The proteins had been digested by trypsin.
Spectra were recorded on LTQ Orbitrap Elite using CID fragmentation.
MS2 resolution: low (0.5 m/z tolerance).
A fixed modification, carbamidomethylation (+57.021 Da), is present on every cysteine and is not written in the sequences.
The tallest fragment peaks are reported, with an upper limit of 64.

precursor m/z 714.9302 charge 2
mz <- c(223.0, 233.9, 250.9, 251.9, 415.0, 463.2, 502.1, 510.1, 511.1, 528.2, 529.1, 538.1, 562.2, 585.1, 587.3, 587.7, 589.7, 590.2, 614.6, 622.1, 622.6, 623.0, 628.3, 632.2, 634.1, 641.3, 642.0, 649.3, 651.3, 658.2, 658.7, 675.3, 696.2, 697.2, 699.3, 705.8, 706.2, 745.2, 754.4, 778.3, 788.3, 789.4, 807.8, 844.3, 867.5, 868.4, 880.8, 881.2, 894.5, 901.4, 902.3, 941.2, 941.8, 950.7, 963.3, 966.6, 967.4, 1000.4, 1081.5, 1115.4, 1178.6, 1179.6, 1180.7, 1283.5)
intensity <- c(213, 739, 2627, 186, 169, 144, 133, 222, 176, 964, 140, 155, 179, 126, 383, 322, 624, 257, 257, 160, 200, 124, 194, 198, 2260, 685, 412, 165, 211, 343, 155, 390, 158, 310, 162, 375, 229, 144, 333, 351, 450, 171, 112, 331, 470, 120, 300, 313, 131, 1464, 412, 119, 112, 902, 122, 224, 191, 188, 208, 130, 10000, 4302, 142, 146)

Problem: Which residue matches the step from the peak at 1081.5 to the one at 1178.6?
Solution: Observed 97.1, residue mass 97.1, matched to proline (P).

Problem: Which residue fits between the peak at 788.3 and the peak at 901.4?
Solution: The residue matching the gap of 113.1 is leucine or isoleucine (L/I), residue mass 113.1.

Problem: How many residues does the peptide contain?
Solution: Peptide length = 13 residues.

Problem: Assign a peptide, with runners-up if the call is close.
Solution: LHPDVLLLPIGNK
Estimated probability: 99%
Lower-ranked matches: none close

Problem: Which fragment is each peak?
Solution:
223.0,a2+
250.9,b2+
510.1,y5-H2O+
528.2,y5+
529.1,y5+ M+1
589.7,y11++
641.3,y6+
675.3,b6+
705.8,prec-H2O++
754.4,y7+
788.3,b7+
789.4,b7+ M+1
867.5,y8+
868.4,y8+ M+1
901.4,b8+
902.3,b8+ M+1
966.6,y9+
1081.5,y10+
1178.6,y11+
1179.6,y11+ M+1

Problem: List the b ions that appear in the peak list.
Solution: b2, b6, b7 and b8.